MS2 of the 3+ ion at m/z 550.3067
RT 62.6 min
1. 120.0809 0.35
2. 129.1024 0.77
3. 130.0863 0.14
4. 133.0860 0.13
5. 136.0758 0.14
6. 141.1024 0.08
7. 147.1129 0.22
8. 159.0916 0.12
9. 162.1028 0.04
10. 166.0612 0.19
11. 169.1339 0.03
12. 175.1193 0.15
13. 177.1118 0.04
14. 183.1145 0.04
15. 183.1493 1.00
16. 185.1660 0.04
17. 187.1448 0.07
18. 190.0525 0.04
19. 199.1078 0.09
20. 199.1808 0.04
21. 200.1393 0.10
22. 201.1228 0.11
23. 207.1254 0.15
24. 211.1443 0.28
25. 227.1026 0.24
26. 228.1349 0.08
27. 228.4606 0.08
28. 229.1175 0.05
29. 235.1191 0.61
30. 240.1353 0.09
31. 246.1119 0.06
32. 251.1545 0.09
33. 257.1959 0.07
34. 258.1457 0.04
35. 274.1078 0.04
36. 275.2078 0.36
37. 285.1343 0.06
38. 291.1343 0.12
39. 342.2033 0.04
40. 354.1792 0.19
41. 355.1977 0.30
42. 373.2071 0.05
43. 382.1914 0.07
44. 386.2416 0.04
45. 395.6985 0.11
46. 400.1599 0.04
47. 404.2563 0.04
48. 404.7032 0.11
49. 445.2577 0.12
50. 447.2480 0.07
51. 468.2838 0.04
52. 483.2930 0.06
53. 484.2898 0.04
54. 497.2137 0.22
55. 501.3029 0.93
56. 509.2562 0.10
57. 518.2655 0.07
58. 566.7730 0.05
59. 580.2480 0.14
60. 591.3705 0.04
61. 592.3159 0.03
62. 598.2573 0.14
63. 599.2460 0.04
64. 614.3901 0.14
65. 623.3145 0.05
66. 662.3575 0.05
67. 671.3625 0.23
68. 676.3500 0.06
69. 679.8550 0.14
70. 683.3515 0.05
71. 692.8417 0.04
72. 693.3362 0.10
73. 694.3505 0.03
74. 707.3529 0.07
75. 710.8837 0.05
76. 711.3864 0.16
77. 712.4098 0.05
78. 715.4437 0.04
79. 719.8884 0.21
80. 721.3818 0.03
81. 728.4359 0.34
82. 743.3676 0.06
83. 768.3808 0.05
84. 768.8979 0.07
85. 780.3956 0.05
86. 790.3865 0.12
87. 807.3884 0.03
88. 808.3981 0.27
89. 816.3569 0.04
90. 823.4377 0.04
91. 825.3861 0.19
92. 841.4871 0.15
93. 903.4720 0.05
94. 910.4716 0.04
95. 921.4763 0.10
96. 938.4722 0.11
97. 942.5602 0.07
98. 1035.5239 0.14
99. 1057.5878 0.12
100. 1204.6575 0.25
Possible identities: {"GPGFKYASNLPGSLLK": "likely", "GPGFKYASLNPGSLLK": "long shot"}
Observed mass: 1647.898 Da
Assigned peaks (top candidate):
| m/z | ion |
|---|---|
| 129.10 | y1-H2O |
| 120.08 | imm. F |
| 808.40 | b8 |
| 147.11 | y1 |
| 136.08 | imm. Y |
| 130.09 | y1-NH3 |
| 1035.52 | b10 |
| 614.39 | y6 |
| 790.39 | b8-H2O |
| 395.70 | b8-H2O²⁺ |
| 404.70 | b8²⁺ |
| 509.26 | b10-H2O²⁺ |
| 187.14 | y3²⁺ |
| 518.27 | b10²⁺ |

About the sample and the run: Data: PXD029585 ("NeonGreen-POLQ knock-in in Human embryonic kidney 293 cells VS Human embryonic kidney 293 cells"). The origin of the sample is Homo sapiens. Recorded for this sample: strain: HEK-293T; material: nuclear extract; extract: mNeonGreen-Trap immunoprecipitation. For digestion, trypsin was used. Fragmentation was carried out by HCD, with Orbitrap Exploris 480 as the instrument.